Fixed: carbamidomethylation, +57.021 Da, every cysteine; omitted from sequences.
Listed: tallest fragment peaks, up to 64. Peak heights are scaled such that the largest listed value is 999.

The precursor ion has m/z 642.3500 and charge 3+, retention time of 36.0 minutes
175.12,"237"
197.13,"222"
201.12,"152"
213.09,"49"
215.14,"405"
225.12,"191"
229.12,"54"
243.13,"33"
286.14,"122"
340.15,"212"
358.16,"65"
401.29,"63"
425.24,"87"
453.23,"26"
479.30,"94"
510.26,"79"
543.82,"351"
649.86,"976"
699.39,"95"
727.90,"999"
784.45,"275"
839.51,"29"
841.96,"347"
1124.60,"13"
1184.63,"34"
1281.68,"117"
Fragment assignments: 175.12 y_1; 401.29 y_3; 479.30 y_8 2+; 543.82 y_9 2+; 649.86 y_11 2+; 699.39 y_12 2+; 727.90 y_13 2+; 784.45 y_14 2+; 841.96 y_15 2+; 243.13 b_2; 358.16 b_3; 839.51 y_7-NH3; 1184.63 y_10-NH3; 1281.68 y_11-NH3; 225.12 b_2-H2O; 340.15 b_3-H2O; 453.23 b_4-H2O; 510.26 b_5-H2O; 215.14 a_2; 197.13 int(VP); 201.12 int(LD-CO); 213.09 int(PD); 229.12 int(LD); 286.14 int(DIG)
Proposed sequence: ELDIGVPDETGRLEIIR
Est. probability: 99%
Lower-ranked matches: n/a
Calculated monoisotopic mass: 1924.0266 Da
Mass error: +0.8 ppm
Intensity explained: 98%
Bond coverage: 9 of 16
Protein's organism: Leishmania mexicana
Neutral mass: 1924.028 Da
Order taken from the database: E1-L2, P7-D8, T10-E14

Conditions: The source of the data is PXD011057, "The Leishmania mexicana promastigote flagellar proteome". Source species: Leishmania mexicana MHOM/GT/2001/U1103. The sample: run type: fraction series; time: promastigote stage; material: deflagellated cell bodies; extract: detergent-soluble (1% octylglucoside supernatant); fraction: gel slice 3. The sample was digested using trypsin. Acquisition instrument: Q Exactive.